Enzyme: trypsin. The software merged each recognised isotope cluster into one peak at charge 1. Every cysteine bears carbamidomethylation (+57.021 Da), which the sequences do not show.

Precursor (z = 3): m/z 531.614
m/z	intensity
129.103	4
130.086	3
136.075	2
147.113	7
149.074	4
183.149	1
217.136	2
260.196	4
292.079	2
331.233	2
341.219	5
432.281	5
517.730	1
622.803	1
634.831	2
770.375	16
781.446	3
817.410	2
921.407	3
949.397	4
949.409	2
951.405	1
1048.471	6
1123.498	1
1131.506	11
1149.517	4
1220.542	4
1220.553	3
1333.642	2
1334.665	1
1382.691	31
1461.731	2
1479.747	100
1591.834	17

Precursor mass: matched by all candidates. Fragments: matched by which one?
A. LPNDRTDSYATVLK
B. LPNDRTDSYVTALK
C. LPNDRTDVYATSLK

The peptide is LPNDRTDSYVTALK (B).

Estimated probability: 0.99
Explained peaks: 147.113 y_1, 260.196 y_2, 331.233 y_3, 432.281 y_4, 781.446 y_7, 634.831 y_11++, 1382.691 y_12, 1479.747 y_13, 1333.642 b_12, 129.103 y_1-H2O, 130.086 y_1-NH3, 1461.731 y_13-H2O, 622.803 b_11-H2O++, 183.149 a_2, 136.075 immonium Y